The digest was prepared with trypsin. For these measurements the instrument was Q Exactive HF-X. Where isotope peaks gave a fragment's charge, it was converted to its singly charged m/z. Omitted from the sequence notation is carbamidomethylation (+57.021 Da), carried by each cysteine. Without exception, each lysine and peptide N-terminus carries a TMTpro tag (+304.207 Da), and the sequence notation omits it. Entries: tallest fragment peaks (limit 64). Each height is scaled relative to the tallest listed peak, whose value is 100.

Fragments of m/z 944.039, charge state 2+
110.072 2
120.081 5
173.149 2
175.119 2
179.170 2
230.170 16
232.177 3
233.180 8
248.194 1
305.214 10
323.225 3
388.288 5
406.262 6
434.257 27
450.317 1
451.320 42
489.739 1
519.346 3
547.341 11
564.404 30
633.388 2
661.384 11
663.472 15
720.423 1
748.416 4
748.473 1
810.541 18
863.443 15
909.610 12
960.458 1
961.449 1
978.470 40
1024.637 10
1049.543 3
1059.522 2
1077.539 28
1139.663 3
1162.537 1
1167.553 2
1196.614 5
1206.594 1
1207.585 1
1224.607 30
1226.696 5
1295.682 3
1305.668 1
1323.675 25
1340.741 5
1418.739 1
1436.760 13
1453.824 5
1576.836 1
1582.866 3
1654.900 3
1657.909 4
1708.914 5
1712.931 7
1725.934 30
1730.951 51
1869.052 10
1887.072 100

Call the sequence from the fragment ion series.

Precursor neutral mass is 1886.063 Da (m/z 944.039, charge state 2+).

The y ions, taken from the C-terminus, build up from water plus a proton (19.018):
y1 451.320: +432.302 = K(+304.21)
y2 564.404: +113.084 = L/I
y3 663.472: +99.068 = V
y4 810.541: +147.069 = F
y5 909.610: +99.069 = V
y6 1024.637: +115.027 = D
y7 1139.663: +115.026 = perhaps D
y8 1226.696: +87.033 = S
y9 1340.741: +114.045 = N
y10 1453.824: +113.083 = L/I
Remainder from the last y ion to MH+: 433.25 = E with the terminal +304.21

b fragments, read from the N-terminus, starting with one proton (1.007):
b1 434.257: +433.250 = E with the terminal +304.21
b2 547.341: +113.084 = L/I
b3 661.384: +114.043 = N
b4 748.416: +87.032 = S
b5 863.443: +115.027 = perhaps D
b6 978.470: +115.027 = D
b7 1077.539: +99.069 = V
b8 1224.607: +147.068 = F
b9 1323.675: +99.068 = V
b10 1436.760: +113.085 = L/I
Mass difference, last b ion to MH+ minus H2O: 432.30 = K(+304.21)

Result: ELNS<115.027>DVFVLK, incomplete where a mass is shown. Each L may be isoleucine.

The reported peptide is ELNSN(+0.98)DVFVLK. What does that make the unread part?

- N(+0.98): calculated 115.027, observed 115.027
Whole peptide: calculated 1886.065 Da, measured 1886.063.

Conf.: 0.99
Fragment matches: y1+ at 451.320, y2+ at 564.404, y3+ at 663.472, y4+ at 810.541, y5+ at 909.610, y6+ at 1024.637, y7+ at 1139.663, y8+ at 1226.696, y9+ at 1340.741, y10+ at 1453.824, b1+ at 434.257, b2+ at 547.341, b3+ at 661.384, b4+ at 748.416, b5+ at 863.443, b6+ at 978.470, b7+ at 1077.539, b8+ at 1224.607, b9+ at 1323.675, b10+ at 1436.760, b6-H2O+ at 960.458, b6-NH3+ at 961.449, b7-H2O+ at 1059.522, b8-H2O+ at 1206.594, b8-NH3+ at 1207.585, b9-H2O+ at 1305.668, b10-H2O+ at 1418.739, a1+ at 406.262, a2+ at 519.346, a3+ at 633.388, a4+ at 720.423, a7+ at 1049.543, a8+ at 1196.614, a9+ at 1295.682, p+ at 1887.072, imm. F at 120.081, tag ion at 305.214